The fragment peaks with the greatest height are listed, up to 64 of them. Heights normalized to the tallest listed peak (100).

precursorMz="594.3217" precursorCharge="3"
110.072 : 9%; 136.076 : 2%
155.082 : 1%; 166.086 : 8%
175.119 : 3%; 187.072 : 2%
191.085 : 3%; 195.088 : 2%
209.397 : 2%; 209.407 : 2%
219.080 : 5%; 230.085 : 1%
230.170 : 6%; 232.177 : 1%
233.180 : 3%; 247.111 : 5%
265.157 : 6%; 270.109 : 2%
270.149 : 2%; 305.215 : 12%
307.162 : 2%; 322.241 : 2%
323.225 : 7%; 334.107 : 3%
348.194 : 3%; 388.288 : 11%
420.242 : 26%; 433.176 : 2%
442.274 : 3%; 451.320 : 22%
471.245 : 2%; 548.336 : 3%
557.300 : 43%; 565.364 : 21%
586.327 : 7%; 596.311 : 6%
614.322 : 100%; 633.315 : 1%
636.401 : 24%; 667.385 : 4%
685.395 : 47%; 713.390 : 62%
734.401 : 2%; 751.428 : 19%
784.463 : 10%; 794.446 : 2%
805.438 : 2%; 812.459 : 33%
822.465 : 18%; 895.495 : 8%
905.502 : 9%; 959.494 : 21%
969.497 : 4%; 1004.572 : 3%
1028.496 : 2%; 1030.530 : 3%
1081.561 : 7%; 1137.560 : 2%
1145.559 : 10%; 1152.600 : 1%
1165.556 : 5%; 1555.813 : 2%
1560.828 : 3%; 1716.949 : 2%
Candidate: [+304.2071]-N[+0.9840]HGVVM[+15.9949]ADANK[+304.2071], secure, 99%
Calculated monoisotopic mass: 1779.9435 Da; Intensity explained: 87%; Bonds covered: 10 of 10; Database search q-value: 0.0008; Residues whose order the peaks leave open: none
Fragment ions:
| m/z | ion |
|---|---|
| 110.072 | immonium H |
| 187.072 | int AD |
| 191.085 | int M[+15.9949]A-CO |
| 195.088 | int HG |
| 219.080 | int M[+15.9949]A |
| 247.111 | int VM[+15.9949] |
| 270.149 | b2-H2O²⁺ |
| 305.215 | tag ion |
| 334.107 | int M[+15.9949]AD |
| 348.194 | b4-H2O²⁺ |
| 420.242 | b1 |
| 433.176 | int VM[+15.9949]AD |
| 451.320 | y1 |
| 471.245 | b6-H2O²⁺ |
| 548.336 | y2-NH3 |
| 557.300 | b2 |
| 565.364 | y2 |
| 586.327 | a3 |
| 596.311 | b3-H2O |
| 614.322 | b3 |
| 636.401 | y3 |
| 685.395 | a4 |
| 713.390 | b4 |
| 734.401 | y4-NH3 |
| 751.428 | y4 |
| 784.463 | a5 |
| 794.446 | b5-H2O |
| 805.438 | y5-NH3 |
| 812.459 | b5 |
| 822.465 | y5 |
| 895.495 | b6-CH4SO |
| 905.502 | y6-CH4SO |
| 959.494 | b6 |
| 969.497 | y6 |
| 1004.572 | y7-CH4SO |
| 1030.530 | b7 |
| 1081.561 | b8-CH4SO |
| 1145.559 | b8 |
| 1152.600 | b9-CH4SO |

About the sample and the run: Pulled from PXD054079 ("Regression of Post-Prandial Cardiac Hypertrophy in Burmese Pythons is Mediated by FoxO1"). Sample: Python bivittatus. Recorded for this sample: material: heart ventricle tissue; mixed: pooled feeding timepoints (TMT multiplex). Enzyme: trypsin. Instrument of acquisition: Q Exactive HF-X. Note that fragments of known charge are reported as if singly charged.